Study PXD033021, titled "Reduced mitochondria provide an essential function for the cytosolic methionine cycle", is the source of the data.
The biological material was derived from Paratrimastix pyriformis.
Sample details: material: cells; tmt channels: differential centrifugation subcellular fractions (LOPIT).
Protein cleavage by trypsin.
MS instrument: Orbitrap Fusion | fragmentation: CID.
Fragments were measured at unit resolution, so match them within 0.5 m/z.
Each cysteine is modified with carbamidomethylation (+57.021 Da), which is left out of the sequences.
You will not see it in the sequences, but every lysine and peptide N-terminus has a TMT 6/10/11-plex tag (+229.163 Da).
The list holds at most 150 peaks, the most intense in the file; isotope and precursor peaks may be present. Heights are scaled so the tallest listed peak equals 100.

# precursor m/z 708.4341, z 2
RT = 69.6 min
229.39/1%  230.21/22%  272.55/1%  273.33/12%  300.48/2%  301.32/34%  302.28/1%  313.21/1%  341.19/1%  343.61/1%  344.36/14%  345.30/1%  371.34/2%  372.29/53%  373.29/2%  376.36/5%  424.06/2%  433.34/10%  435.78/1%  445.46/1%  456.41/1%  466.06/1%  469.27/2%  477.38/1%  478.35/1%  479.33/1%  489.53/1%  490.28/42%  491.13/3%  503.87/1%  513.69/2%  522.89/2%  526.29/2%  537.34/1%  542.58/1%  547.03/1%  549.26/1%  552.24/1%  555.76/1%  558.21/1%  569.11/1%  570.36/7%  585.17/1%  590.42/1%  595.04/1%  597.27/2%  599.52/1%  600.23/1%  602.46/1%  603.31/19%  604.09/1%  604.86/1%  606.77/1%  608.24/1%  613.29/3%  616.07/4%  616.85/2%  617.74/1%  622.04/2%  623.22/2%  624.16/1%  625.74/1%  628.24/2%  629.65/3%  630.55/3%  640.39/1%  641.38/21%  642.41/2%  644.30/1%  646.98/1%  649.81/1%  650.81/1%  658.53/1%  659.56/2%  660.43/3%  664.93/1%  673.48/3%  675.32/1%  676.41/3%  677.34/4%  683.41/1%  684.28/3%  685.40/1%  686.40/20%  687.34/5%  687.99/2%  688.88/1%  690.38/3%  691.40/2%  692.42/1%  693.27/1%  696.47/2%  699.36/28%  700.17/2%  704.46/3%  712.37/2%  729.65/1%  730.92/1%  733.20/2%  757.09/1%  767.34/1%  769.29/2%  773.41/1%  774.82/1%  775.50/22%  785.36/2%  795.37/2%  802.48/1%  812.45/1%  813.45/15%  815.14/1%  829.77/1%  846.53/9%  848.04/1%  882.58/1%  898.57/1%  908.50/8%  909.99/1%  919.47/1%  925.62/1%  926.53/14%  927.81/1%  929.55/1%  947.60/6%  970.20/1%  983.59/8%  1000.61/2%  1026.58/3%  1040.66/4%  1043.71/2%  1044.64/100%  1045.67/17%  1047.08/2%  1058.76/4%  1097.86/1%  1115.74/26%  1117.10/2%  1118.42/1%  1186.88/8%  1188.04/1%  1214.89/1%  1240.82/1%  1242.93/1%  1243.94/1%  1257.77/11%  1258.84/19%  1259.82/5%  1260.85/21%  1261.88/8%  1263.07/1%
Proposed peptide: AAPTAATIGGK
Assignment confidence: secure, 99%
Elemental formula: C57[13C]8H112N14[15N]2O18
Theoretical neutral mass: 1414.8550 Da
Matched intensity: 65%
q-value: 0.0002
Organism: Paratrimastix pyriformis
Residues whose order the peaks leave open: none
Peak identities: 273.33 a1, 301.32 b1, 372.29 b2, 373.29 b2 M+1, 376.36 y1, 433.34 y2, 469.27 b3, 490.28 y3, 491.13 y3 M+1, 522.89 y9²⁺, 570.36 b4, 603.31 y4, 641.38 b5, 642.41 b5 M+1, 686.40 y5-H2O, 699.36 prec-H2O²⁺, 704.46 y5, 775.50 y6, 795.37 b7-H2O, 813.45 b7, 846.53 y7, 908.50 b8-H2O, 926.53 b8, 947.60 y8, 983.59 b9, 1026.58 y9-H2O, 1040.66 b10, 1044.64 y9, 1045.67 y9 M+1, 1115.74 y10